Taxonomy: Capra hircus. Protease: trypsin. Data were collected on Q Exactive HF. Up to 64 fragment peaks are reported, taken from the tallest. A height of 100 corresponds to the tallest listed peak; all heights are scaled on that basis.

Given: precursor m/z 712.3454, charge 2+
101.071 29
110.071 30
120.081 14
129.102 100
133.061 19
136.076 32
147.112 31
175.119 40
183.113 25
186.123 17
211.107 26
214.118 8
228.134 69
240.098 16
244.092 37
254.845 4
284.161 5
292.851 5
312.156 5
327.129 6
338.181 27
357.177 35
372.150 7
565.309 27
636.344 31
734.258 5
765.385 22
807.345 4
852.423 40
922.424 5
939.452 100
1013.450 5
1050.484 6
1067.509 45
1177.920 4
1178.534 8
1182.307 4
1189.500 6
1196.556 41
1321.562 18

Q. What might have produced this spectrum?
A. INEQSSEANLYR
Confidence: 99%
Lower-ranked matches: none found

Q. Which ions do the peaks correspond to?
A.
  175.119 y1
  338.181 y2
  565.309 y4
  636.344 y5
  765.385 y6
  852.423 y7
  939.452 y8
  1067.509 y9
  1196.556 y10
  228.134 b2
  357.177 b3
  922.424 y8-17
  1050.484 y9-17
  1178.534 y10-18
  211.107 b2-17
  244.092 int(NE)
  372.150 int(NEQ)
  101.071 immonium Q
  136.076 immonium Y